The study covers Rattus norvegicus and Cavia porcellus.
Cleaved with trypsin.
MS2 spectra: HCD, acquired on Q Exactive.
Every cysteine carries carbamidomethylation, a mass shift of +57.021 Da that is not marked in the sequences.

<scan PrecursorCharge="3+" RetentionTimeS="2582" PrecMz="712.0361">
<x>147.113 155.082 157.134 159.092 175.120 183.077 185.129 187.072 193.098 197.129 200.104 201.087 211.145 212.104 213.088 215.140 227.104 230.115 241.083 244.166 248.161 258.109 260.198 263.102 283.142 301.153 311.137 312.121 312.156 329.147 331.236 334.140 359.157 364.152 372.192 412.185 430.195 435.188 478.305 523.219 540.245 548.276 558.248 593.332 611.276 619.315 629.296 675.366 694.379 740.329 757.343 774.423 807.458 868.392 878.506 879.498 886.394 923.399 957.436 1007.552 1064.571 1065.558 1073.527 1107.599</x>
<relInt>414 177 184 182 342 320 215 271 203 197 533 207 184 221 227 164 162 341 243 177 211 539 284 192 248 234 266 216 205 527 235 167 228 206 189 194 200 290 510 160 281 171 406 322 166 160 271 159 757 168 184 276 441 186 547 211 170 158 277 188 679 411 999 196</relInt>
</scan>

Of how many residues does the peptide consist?
Length: 20 residues.

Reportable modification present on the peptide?
No modifications to list.

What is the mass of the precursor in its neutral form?
2133.086 Da, which is the difference m/z − 1.00728 multiplied by 3.

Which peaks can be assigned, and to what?
* 147.113 = y1+
* 157.134 = internal AL-CO
* 183.077 = b2-NH3+
* 185.129 = internal AL
* 187.072 = internal GE
* 197.129 = internal LT-H2O
* 200.104 = b2+
* 201.087 = internal EA
* 212.104 = internal QT-H2O
* 215.140 = internal LT
* 230.115 = internal QT
* 258.109 = internal QE
* 260.198 = y2+
* 263.102 = internal DF
* 283.142 = b3-H2O+
* 301.153 = b3+
* 311.137 = internal QEA-H2O
* 329.147 = internal QEA
* 331.236 = y3+
* 334.140 = internal DFA
* 359.157 = internal TQE
* 364.152 = internal TDF
* 412.185 = b4-NH3+
* 430.195 = internal TQEA
* 435.188 = internal TDFA
* 478.305 = y4+
* 540.245 = b5-H2O+
* 558.248 = b5+
* 593.332 = y5+
* 611.276 = b6-H2O+
* 629.296 = b6+
* 694.379 = y6+
* 740.329 = b7-NH3+
* 757.343 = b7+
* 807.458 = y7+
* 868.392 = b8-H2O+
* 878.506 = y8+
* 886.394 = b8+
* 957.436 = b9+
* 1007.552 = y9+
* 1064.571 = y10+

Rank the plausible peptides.
AQTQEAQEALGEALTDFALK, very high, 99%

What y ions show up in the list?
y1, y2, y3, y4, y5, y6, y7, y8, y9 and y10.

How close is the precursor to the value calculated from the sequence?
A theoretical m/z of 712.0269 puts the error at +12.9 ppm.